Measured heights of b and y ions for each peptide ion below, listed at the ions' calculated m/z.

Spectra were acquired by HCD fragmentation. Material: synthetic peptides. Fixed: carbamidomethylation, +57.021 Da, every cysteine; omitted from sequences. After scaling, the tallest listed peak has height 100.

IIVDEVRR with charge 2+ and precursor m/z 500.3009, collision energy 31
280.169 ; intensité 100 y4++
175.119 ; intensité 91 y1+
773.426 ; intensité 70 y6+
227.175 ; intensité 66 b2+
443.759 ; intensité 58 y7++
387.217 ; intensité 42 y6++
674.358 ; intensité 34 y5+
430.288 ; intensité 8 y3+
559.331 ; intensité 8 y4+
337.683 ; intensité 6 y5++

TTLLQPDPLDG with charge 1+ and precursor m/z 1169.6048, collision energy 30
613.283 ; intensité 100 y6+
401.203 ; intensité 97 y4+
316.187 ; intensité 29 b3+
429.271 ; intensité 26 b4+
516.230 ; intensité 13 y5+
557.329 ; intensité 11 b5+
741.341 ; intensité 7 y7+
203.103 ; intensité 5 b2+

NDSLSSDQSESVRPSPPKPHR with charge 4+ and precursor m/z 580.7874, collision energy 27
630.985 ; intensité 100 y17+++
230.077 ; intensité 36 b2+
601.975 ; intensité 31 y16+++
945.974 ; intensité 31 y17++
737.400 ; intensité 28 y13++
668.680 ; intensité 24 y18+++
697.691 ; intensité 21 y19+++
902.458 ; intensité 17 y16++
858.942 ; intensité 15 y15++
572.964 ; intensité 14 y15+++
317.109 ; intensité 12 b3+
629.362 ; intensité 10 y11++
801.429 ; intensité 10 y14++
693.884 ; intensité 9 y12++
534.622 ; intensité 6 y14+++
409.231 ; intensité 5 y3+
175.119 ; intensité 3 y1+
366.219 ; intensité 3 y6++
536.312 ; intensité 3 y9++
430.193 ; intensité 2 b4+
517.225 ; intensité 2 b5+
585.846 ; intensité 2 y10++
736.033 ; intensité 2 y20+++
915.516 ; intensité 2 y8+
205.119 ; intensité 1 y3++
458.262 ; intensité 1 y8++

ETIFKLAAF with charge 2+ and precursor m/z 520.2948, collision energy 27
166.086 ; intensité 100 y1+
696.408 ; intensité 91 y6+
549.340 ; intensité 45 y5+
237.123 ; intensité 44 y2+
809.492 ; intensité 31 y7+
231.098 ; intensité 22 b2+
308.160 ; intensité 11 y3+
874.503 ; intensité 11 b8+
405.250 ; intensité 9 y7++
803.466 ; intensité 8 b7+
421.245 ; intensité 7 y4+
344.182 ; intensité 3 b3+
732.429 ; intensité 3 b6+
910.540 ; intensité 3 y8+
348.708 ; intensité 2 y6++

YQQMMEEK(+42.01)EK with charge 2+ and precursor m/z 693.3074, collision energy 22
1094.486 ; intensité 100 y8+
292.129 ; intensité 74 b2+
966.427 ; intensité 44 y7+
835.387 ; intensité 33 y6+
420.188 ; intensité 25 b3+
704.346 ; intensité 21 y5+
547.746 ; intensité 12 y8++
575.304 ; intensité 11 y4+
611.776 ; intensité 11 y9++
551.228 ; intensité 10 b4+
682.269 ; intensité 6 b5+
147.113 ; intensité 5 y1+
446.261 ; intensité 5 y3+
276.155 ; intensité 4 y2+
1239.502 ; intensité 4 b9+
811.311 ; intensité 3 b6+
1110.459 ; intensité 2 b8+
940.354 ; intensité 1 b7+

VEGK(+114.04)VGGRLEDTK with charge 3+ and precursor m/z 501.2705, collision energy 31
637.347 ; intensité 100 y11++
701.868 ; intensité 66 y12++
248.160 ; intensité 54 y2+
229.118 ; intensité 22 b2+
608.836 ; intensité 14 y10++
875.458 ; intensité 11 y8+
487.767 ; intensité 10 y9++
627.826 ; intensité 10 b11++
974.527 ; intensité 10 y9+
147.113 ; intensité 8 y1+
438.233 ; intensité 5 y8++
363.187 ; intensité 4 y3+
528.278 ; intensité 3 b4+
627.346 ; intensité 2 b5+
286.140 ; intensité 1 b3+
678.349 ; intensité 1 b12++
818.437 ; intensité 1 y7+

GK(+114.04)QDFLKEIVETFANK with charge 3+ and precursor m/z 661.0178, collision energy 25
808.420 ; intensité 100 y7+
587.317 ; intensité 83 b9++
841.443 ; intensité 64 y14++
709.352 ; intensité 53 y6+
530.775 ; intensité 43 b8++
580.309 ; intensité 30 y5+
636.851 ; intensité 30 b10++
803.405 ; intensité 27 b6+
300.167 ; intensité 22 b2+
646.366 ; intensité 18 y11++
589.824 ; intensité 16 y10++
921.504 ; intensité 16 y8+
1050.547 ; intensité 14 y9+
261.156 ; intensité 13 y2+
719.901 ; intensité 13 y12++
777.414 ; intensité 13 y13++
701.372 ; intensité 12 b11++
479.261 ; intensité 11 y4+
751.896 ; intensité 11 b12++
1060.542 ; intensité 11 b8+
1173.626 ; intensité 10 b9+
332.193 ; intensité 8 y3+
147.113 ; intensité 7 y1+

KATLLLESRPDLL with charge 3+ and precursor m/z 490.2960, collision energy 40
132.102 ; intensité 100 y1+
829.441 ; intensité 74 y7+
700.399 ; intensité 63 y6+
527.355 ; intensité 60 b5+
414.271 ; intensité 47 b4+
612.851 ; intensité 41 b11++
200.139 ; intensité 26 b2+
942.525 ; intensité 17 y8+
301.187 ; intensité 16 b3+
669.393 ; intensité 15 b12++
457.266 ; intensité 11 y4+
245.186 ; intensité 9 y2+
555.338 ; intensité 9 b10++
640.439 ; intensité 9 b6+
506.811 ; intensité 4 b9++